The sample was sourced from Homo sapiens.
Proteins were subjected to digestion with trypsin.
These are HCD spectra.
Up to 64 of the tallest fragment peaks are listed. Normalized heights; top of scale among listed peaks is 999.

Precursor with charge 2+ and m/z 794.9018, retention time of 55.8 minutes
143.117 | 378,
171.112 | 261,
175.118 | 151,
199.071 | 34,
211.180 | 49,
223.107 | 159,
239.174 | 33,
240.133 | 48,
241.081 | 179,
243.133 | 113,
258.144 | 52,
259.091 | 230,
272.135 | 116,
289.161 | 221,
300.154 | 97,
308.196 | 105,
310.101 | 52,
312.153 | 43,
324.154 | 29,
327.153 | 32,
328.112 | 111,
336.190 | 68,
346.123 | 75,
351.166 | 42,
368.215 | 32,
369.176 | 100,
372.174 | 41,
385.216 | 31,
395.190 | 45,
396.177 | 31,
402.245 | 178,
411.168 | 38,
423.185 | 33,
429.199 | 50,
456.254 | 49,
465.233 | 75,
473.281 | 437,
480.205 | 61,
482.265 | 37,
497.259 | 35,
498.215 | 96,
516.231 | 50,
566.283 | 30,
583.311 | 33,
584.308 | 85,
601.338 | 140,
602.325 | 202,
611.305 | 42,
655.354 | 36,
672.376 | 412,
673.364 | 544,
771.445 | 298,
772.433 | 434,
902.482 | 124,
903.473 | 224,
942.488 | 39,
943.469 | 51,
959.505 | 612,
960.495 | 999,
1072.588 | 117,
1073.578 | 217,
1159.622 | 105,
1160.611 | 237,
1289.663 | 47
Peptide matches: {"GLEESLGMVAQ(deam)ALNR": 0.99}
PTMs: deamidation on Q11 | Elemental formula: C66H113N19O24S | Mass error: -2.3 ppm | Bond coverage: 13 of 14 | From protein: Esterase OVCA2 (OVCA2, Q8WZ82) | Protein positions: 94-108 | Species: Homo sapiens | Neutral mass: 1587.789 Da | Stretches of unproven order: G1-L2
Interpreted peaks:
143.117 | 378 (a_2),
171.112 | 261 (b_2),
175.118 | 151 (y_1),
199.071 | 34 (n/a),
211.180 | 49 (n/a),
223.107 | 159 (n/a),
239.174 | 33 (n/a),
240.133 | 48 (int. SLG-H2O),
241.081 | 179 (int. EE-H2O),
243.133 | 113 (int. LE),
258.144 | 52 (int. SLG),
259.091 | 230 (int. EE),
272.135 | 116 (y_2-NH3),
289.161 | 221 (y_2),
300.154 | 97 (b_3),
308.196 | 105 (n/a),
310.101 | 52 (n/a),
312.153 | 43 (n/a),
324.154 | 29 (n/a),
327.153 | 32 (n/a),
328.112 | 111 (int. EES-H2O),
336.190 | 68 (n/a),
346.123 | 75 (int. EES),
351.166 | 42 (n/a),
368.215 | 32 (n/a),
369.176 | 100 (n/a),
372.174 | 41 (int. LEE),
385.216 | 31 (y_3-NH3),
395.190 | 45 (n/a),
396.177 | 31 (n/a),
402.245 | 178 (y_3),
411.168 | 38 (n/a),
423.185 | 33 (n/a),
429.199 | 50 (b_4),
456.254 | 49 (y_4-NH3),
465.233 | 75 (n/a),
473.281 | 437 (y_4),
480.205 | 61 (n/a),
482.265 | 37 (n/a),
497.259 | 35 (n/a),
498.215 | 96 (b_5-H2O),
516.231 | 50 (b_5),
566.283 | 30 (n/a),
583.311 | 33 (n/a),
584.308 | 85 (n/a),
601.338 | 140 (n/a),
602.325 | 202 (y_5),
611.305 | 42 (b_6-H2O),
655.354 | 36 (n/a),
672.376 | 412 (n/a),
673.364 | 544 (y_6),
771.445 | 298 (n/a),
772.433 | 434 (y_7),
902.482 | 124 (n/a),
903.473 | 224 (y_8),
942.488 | 39 (n/a),
943.469 | 51 (y_9-NH3),
959.505 | 612 (n/a),
960.495 | 999 (y_9),
1072.588 | 117 (n/a),
1073.578 | 217 (y_10),
1159.622 | 105 (n/a),
1160.611 | 237 (y_11),
1289.663 | 47 (y_12)